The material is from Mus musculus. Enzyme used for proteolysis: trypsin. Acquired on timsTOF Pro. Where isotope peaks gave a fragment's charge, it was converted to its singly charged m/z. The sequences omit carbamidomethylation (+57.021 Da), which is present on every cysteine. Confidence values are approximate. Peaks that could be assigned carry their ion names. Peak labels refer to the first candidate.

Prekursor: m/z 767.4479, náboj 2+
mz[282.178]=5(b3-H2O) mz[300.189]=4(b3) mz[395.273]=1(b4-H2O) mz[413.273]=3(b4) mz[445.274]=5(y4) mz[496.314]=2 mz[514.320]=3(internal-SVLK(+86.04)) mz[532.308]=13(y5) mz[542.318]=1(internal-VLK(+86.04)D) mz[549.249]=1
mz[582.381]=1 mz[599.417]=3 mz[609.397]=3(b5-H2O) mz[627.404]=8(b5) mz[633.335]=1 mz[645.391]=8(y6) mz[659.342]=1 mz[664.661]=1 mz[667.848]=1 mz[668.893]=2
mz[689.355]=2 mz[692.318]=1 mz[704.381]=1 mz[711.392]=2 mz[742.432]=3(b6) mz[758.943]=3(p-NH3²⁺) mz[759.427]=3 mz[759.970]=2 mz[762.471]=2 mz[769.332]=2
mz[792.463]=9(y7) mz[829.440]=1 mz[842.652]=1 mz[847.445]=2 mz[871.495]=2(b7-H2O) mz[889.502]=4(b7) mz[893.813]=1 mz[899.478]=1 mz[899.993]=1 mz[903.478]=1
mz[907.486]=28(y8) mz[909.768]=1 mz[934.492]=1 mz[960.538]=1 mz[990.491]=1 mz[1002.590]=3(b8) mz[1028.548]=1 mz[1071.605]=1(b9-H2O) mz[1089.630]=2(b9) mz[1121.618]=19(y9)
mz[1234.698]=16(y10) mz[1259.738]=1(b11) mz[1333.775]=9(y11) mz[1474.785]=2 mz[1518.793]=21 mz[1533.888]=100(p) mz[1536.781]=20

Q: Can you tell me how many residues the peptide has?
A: 13 residues in total.

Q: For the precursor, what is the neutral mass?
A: The neutral mass is 1532.881 Da, from (m/z − 1.00728) × 2.

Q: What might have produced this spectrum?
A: LSVLK(+86.04)DFLSGIQK (high)

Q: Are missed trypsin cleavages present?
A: No missed cleavages.

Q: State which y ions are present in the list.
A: y4, y5, y6, y7, y8, y9, y10 and y11.